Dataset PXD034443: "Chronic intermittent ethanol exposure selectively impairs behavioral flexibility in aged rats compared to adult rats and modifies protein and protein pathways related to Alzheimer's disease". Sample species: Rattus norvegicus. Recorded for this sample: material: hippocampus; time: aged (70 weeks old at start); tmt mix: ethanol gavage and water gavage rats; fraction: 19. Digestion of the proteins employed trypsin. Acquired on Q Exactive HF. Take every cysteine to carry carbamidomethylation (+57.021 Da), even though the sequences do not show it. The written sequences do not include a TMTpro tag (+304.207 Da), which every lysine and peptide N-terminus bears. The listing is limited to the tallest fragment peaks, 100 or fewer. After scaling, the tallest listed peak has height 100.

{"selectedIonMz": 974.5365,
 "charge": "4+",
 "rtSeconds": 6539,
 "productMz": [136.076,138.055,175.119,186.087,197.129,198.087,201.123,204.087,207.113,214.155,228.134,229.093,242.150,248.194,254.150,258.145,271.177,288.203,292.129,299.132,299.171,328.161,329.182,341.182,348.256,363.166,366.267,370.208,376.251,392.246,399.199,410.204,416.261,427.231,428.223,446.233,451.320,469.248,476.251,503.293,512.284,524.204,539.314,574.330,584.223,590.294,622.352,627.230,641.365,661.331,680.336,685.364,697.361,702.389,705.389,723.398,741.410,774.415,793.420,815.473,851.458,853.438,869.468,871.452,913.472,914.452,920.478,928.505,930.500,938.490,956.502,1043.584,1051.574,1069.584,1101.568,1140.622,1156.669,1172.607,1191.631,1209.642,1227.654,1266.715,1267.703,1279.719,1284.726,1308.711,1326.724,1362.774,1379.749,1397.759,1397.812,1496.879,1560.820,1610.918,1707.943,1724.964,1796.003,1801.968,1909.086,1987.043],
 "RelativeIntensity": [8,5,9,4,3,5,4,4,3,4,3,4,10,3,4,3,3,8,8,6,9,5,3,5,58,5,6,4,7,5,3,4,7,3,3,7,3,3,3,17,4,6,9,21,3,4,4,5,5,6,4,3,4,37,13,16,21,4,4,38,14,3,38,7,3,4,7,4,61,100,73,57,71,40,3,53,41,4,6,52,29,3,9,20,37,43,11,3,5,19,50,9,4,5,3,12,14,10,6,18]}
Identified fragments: 175.119 = y1 | 288.203 = y2 | 416.261 = y3 | 503.293 = y4 | 574.330 = y5 | 702.389 = y6 | 815.473 = y7 | 930.500 = y8 | 1043.584 = y9 | 1156.669 = y10 | 1284.726 = y11 | 1397.812 = y12 | 1496.879 = y13 | 1610.918 = y14 | 1724.964 = y15 | 1796.003 = y16 | 1909.086 = y17 | 376.251 = b1 | 539.314 = b2 | 741.410 = b4 | 869.468 = b5 | 956.502 = b6 | 1069.584 = b7 | 1140.622 = b8 | 1227.654 = b9 | 1326.724 = b10 | 1397.759 = b11 | 1560.820 = b12 | 1801.968 = b14 | 1987.043 = b16 | 271.177 = y2-NH3 | 685.364 = y6-NH3 | 913.472 = y8-NH3 | 1266.715 = y11-H2O | 1267.703 = y11-NH3 | 1707.943 = y15-NH3 | 622.352 = b3-H2O | 723.398 = b4-H2O | 851.458 = b5-H2O | 938.490 = b6-H2O | 1051.574 = b7-H2O | 1209.642 = b9-H2O | 1308.711 = b10-H2O | 1379.749 = b11-H2O | 348.256 = a1 | 928.505 = a6 | 186.087 = internal NA | 201.123 = internal SL | 214.155 = internal QI-CO | 228.134 = internal IN | 229.093 = internal NN | 242.150 = internal QI | 258.145 = internal ASV | 292.129 = internal YQ | 299.171 = internal INA | 328.161 = internal NNV | 329.182 = internal QSL | 363.166 = internal AYQ | 370.208 = internal NALA | 399.199 = internal ANNV | 427.231 = internal QINA | 476.251 = internal AYQI | 136.076 = immonium Y
Best match: AYTTQSLASVAYQINALANNVLQLLDIQASQLR
Conf.: confident
Calculated mass: 3894.1176 Da
Precursor mass error: -0.2 ppm
Matched intensity: 87%
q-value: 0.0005
Protein match: Abl interactor 1 (Abi1, Q9QZM5)
Observed mass: 3894.117 Da